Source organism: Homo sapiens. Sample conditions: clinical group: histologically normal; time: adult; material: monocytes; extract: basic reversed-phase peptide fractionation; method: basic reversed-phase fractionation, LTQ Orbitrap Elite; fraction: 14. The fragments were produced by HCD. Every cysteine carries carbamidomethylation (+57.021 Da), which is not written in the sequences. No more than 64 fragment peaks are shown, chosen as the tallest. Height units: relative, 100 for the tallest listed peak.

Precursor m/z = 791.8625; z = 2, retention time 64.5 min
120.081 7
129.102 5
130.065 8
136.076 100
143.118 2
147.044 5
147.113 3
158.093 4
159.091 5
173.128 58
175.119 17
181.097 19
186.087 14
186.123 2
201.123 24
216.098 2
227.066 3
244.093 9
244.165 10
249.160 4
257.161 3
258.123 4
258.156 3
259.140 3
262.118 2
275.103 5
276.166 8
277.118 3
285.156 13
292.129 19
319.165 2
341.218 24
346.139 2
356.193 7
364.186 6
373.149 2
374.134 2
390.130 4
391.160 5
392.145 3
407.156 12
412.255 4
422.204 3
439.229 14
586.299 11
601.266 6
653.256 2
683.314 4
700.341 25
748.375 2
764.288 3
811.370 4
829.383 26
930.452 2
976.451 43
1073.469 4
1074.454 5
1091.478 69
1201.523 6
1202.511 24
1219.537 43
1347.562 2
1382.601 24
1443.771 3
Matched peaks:
immonium F: 120.081
immonium Y: 136.076
y1-NH3: 158.093
a2: 173.128
y1: 175.119
b2: 201.123
internal-QD-CO: 216.098
internal-QD: 244.093
y2-H2O: 258.156
y2-NH3: 259.140
internal-NF: 262.118
y2: 276.166
internal-FE: 277.118
internal-YQ: 292.129
b3: 364.186
internal-DFE-H2O: 374.134
internal-QDF: 391.160
internal-DFE: 392.145
internal-YQD: 407.156
y3-NH3: 422.204
y3: 439.229
y4: 586.299
y9-H2O 2+: 601.266
y5-NH3: 683.314
y5: 700.341
y6-H2O: 811.370
y6: 829.383
y7: 976.451
y8-H2O: 1073.469
y8-NH3: 1074.454
y8: 1091.478
y9-H2O: 1201.523
y9-NH3: 1202.511
y9: 1219.537
y10: 1382.601
Candidate: SLYQDFENFYTR (confidence 99%)
Molecular formula: C73H99N17O23; Calculated monoisotopic mass: 1581.7100 Da; Mass error: +0.3 ppm; Explained intensity: 78%; Bond coverage: 10 of 11; Species: Homo sapiens; Residues whose order the peaks leave open: S1-L2